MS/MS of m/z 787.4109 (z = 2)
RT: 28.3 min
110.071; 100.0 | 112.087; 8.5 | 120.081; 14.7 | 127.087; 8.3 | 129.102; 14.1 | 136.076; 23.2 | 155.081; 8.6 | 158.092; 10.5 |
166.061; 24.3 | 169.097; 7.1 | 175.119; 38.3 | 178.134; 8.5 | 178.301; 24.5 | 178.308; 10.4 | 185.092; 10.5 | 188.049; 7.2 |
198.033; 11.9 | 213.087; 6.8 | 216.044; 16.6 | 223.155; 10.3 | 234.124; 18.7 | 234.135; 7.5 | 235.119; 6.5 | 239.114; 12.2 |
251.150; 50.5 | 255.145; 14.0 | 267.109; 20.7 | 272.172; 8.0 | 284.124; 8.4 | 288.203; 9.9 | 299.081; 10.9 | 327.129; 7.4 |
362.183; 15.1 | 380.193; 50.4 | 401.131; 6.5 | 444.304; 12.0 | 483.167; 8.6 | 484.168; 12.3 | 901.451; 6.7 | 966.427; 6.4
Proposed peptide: IHEIVFM[+15.9949]EDRIR (prob. 90%)
Molecular formula: C69H112N20O20S | Monoisotopic mass: 1572.8082 Da | Mass error: -0.6 ppm | Backbone bonds with an ion: 5 of 11 | From protein: Cryptocyanin (O3P69_003807, A0AAW0UFM7) | Taxon: Scylla paramamosain | Observed mass: 1572.807 Da | Order not shown by the fragments: I1-H2, I4-D9
Assigned peaks:
110.071; 100.0 <imm H> | 112.087; 8.5 <imm R-NH3> | 120.081; 14.7 <imm F> | 127.087; 8.3 <?> | 129.102; 14.1 <?> | 136.076; 23.2 <?> | 155.081; 8.6 <?> | 158.092; 10.5 <y1-NH3> |
166.061; 24.3 <?> | 169.097; 7.1 <?> | 175.119; 38.3 <y1> | 178.134; 8.5 <?> | 178.301; 24.5 <?> | 178.308; 10.4 <?> | 185.092; 10.5 <?> | 188.049; 7.2 <?> |
198.033; 11.9 <?> | 213.087; 6.8 <?> | 216.044; 16.6 <?> | 223.155; 10.3 <a2> | 234.124; 18.7 <?> | 234.135; 7.5 <?> | 235.119; 6.5 <?> | 239.114; 12.2 <internal-HE-CO> |
251.150; 50.5 <b2> | 255.145; 14.0 <?> | 267.109; 20.7 <internal-HE> | 272.172; 8.0 <?> | 284.124; 8.4 <?> | 288.203; 9.9 <y2> | 299.081; 10.9 <?> | 327.129; 7.4 <?> |
362.183; 15.1 <b3-H2O> | 380.193; 50.4 <b3> | 401.131; 6.5 <?> | 444.304; 12.0 <y3> | 483.167; 8.6 <?> | 484.168; 12.3 <?> | 901.451; 6.7 <?> | 966.427; 6.4 <?>

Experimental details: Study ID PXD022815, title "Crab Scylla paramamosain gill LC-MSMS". Species sampled: Scylla paramamosain. Proteins were proteolysed with trypsin. Instrument = Orbitrap Fusion Lumos; fragmentation = HCD.